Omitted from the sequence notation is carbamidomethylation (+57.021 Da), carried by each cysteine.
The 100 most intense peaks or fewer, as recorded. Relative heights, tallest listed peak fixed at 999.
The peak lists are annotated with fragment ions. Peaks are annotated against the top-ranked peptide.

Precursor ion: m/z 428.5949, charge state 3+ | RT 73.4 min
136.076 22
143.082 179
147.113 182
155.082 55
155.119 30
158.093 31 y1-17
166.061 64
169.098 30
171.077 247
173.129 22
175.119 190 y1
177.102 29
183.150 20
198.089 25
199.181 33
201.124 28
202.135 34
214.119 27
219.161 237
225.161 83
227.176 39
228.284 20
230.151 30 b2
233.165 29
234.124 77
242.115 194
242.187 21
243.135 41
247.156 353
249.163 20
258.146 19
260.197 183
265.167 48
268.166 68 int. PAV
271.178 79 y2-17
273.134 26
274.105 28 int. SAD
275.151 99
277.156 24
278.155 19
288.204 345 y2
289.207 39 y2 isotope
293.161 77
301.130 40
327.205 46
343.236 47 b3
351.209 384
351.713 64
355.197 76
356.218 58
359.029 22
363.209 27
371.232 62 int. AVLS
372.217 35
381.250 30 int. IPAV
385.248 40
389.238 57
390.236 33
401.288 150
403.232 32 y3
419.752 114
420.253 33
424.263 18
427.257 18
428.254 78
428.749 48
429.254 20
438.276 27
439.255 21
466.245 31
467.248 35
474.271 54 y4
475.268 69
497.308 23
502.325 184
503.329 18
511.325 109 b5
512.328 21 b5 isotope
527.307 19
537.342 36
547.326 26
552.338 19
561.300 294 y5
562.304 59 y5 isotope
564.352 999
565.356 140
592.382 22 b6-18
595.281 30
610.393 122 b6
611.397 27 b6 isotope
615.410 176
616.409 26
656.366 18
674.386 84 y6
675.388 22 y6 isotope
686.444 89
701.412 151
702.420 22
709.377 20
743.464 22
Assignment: TKIPAVLSADLR, probability 99%
Modifications: none; Monoisotopic mass: 1282.7609 Da; Error: +1.5 ppm; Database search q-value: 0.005; Source protein: Electron transfer flavoprotein subunit beta (692811, Q2F6A1); Measured neutral mass: 1282.763 Da; Residues the ladder does not order: T1-K2, P4-A5

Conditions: Sample: Bombyx mori. The protease used was trypsin. Measured on Orbitrap Exploris 480 (HCD).